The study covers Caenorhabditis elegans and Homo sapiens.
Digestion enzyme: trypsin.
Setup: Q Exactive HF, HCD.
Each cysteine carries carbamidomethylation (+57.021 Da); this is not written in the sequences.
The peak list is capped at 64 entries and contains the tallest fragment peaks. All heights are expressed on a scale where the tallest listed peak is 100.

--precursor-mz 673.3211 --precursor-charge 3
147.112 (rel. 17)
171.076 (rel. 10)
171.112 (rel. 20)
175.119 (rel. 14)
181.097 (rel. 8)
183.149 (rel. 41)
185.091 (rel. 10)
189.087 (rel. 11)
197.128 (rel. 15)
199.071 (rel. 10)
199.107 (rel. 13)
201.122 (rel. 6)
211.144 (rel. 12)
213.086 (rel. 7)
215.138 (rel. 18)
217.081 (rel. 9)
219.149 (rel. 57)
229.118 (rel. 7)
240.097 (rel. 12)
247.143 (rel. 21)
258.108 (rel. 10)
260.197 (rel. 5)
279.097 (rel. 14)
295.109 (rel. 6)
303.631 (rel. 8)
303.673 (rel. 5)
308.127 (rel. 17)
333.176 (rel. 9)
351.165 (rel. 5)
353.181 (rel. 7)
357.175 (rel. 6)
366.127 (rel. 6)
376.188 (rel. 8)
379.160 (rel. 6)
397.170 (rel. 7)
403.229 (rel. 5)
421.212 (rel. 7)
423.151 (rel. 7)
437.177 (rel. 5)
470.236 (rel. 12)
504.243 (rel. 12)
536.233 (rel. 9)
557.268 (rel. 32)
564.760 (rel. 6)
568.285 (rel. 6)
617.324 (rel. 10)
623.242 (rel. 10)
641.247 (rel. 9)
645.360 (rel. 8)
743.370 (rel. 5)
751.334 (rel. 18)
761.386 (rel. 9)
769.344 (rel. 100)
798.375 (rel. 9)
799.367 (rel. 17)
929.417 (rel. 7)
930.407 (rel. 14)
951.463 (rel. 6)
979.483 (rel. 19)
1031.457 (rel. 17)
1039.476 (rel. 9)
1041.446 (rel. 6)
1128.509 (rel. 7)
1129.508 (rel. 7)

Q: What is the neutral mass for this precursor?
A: Evaluating 3 × (m/z − 1.00728) gives 2016.941 Da.

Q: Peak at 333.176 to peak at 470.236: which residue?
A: Spacing 137.060 -> histidine (H), residue mass 137.059.

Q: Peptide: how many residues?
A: A total of 18 residues.

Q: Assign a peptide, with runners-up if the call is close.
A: FVEQLGSYDPLPN[+0.9840]SHGEK
How sure: very high

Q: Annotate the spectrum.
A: 147.112 [y1], 171.112 [internal LG], 183.149 [internal PL-CO], 185.091 [internal DP-CO], 201.122 [internal VE-CO], 211.144 [internal PL], 213.086 [internal DP], 219.149 [a2], 229.118 [internal VE], 240.097 [internal EQ-H2O], 247.143 [b2], 258.108 [internal EQ], 279.097 [internal YD], 333.176 [y3], 357.175 [internal VEQ], 366.127 [internal SYD], 376.188 [b3], 423.151 [internal GSYD], 437.177 [internal PN[+0.9840]SH], 470.236 [y4], 504.243 [b4], 557.268 [y5], 617.324 [b5], 623.242 [internal PN[+0.9840]SHGE], 743.370 [b7-H2O], 751.334 [y7-H2O], 761.386 [b7], 769.344 [y7], 979.483 [y9], 1039.476 [b9]

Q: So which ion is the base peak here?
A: The m/z 769.344 peak is y7, meaning the last 7 residues (PNSHGEK), charge 1+.

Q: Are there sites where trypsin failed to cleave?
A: No missed cleavages.

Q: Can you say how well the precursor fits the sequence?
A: Calculation gives m/z 673.3216, hence an error of -0.7 ppm.

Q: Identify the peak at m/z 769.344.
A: The peak at m/z 769.344 is assigned to y7, which represents the last 7 residues (PNSHGEK), charge 1+.